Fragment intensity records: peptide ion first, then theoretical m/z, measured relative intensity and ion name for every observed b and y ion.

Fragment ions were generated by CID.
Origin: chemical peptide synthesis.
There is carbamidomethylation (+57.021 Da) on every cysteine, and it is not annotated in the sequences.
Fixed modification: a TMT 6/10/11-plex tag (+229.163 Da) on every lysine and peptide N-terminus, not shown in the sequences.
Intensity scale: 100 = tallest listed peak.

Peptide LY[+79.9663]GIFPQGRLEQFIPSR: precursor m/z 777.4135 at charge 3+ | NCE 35
(343.254, 12) "b1"
(359.204, 20) "y3"
(374.211, 7) "y6^2"
(438.732, 1) "y7^2"
(472.288, 8) "y4"
(495.274, 2) "y8^2"
(573.325, 7) "y9^2"
(586.284, 9) "b2"
(601.836, 8) "y10^2"
(619.356, 14) "y5"
(643.305, 15) "b3"
(665.865, 8) "y11^2"
(671.350, 23) "b9^2"
(714.391, 100) "y12^2"
(727.892, 62) "b10^2"
(747.415, 23) "y6"
(756.389, 88) "b4"
(787.926, 16) "y13^2"
(792.413, 20) "b11^2"
(844.468, 9) "y14^2"
(856.442, 19) "b12^2"
(872.978, 19) "y15^2"
(876.457, 15) "y7"
(903.458, 39) "b5"
(929.976, 20) "b13^2"
(986.518, 44) "b14^2"
(989.541, 14) "y8"
(994.493, 30) "y16^2"
(1000.511, 5) "b6"
(1035.045, 23) "b15^2"
(1078.561, 19) "b16^2"
(1128.569, 6) "b7"
(1145.643, 1) "y9"
(1185.591, 4) "b8"
(1202.664, 2) "y10"
(1330.723, 1) "y11"

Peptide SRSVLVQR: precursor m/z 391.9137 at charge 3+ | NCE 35
(175.119, 89) "y1"
(201.627, 7) "y3^2"
(237.155, 29) "b2^2"
(258.169, 14) "y4^2"
(280.671, 14) "b3^2"
(303.178, 39) "y2"
(307.703, 21) "y5^2"
(317.202, 11) "b1"
(330.206, 25) "b4^2"
(351.219, 18) "y6^2"
(386.748, 36) "b5^2"
(402.246, 43) "y3"
(429.269, 11) "y7^2"
(436.282, 96) "b6^2"
(473.303, 18) "b2"
(500.311, 100) "b7^2"
(515.330, 54) "y4"
(614.398, 11) "y5"
(659.404, 4) "b4"
(701.430, 7) "y6"
(772.488, 7) "b5"
(871.556, 4) "b6"

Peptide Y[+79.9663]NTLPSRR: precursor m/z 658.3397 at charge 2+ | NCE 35
(331.220, 3) "y2"
(365.222, 2) "y6^2"
(418.252, 5) "y3"
(422.243, 2) "y7^2"
(473.200, 17) "b1"
(515.305, 65) "y4"
(571.284, 32) "b7^2"
(587.243, 42) "b2"
(628.389, 100) "y5"
(688.290, 9) "b3"
(729.437, 9) "y6"
(801.375, 54) "b4"
(843.480, 10) "y7"
(898.427, 4) "b5"
(985.459, 4) "b6"
(1141.560, 44) "b7"

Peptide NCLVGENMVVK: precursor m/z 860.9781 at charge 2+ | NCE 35
(344.213, 12) "b1"
(376.276, 51) "y1"
(474.773, 2) "y6^2"
(475.344, 42) "y2"
(503.284, 2) "y7^2"
(504.244, 35) "b2"
(574.413, 24) "y3"
(617.328, 63) "b3"
(689.375, 4) "y10^2"
(705.453, 16) "y4"
(716.396, 73) "b4"
(773.418, 18) "b5"
(819.496, 43) "y5"
(902.460, 34) "b6"
(948.539, 10) "y6"
(1005.560, 100) "y7"
(1016.503, 26) "b7"
(1104.628, 39) "y8"
(1147.544, 26) "b8"
(1217.713, 16) "y9"
(1246.612, 44) "b9"
(1345.681, 43) "b10"
(1377.743, 13) "y10"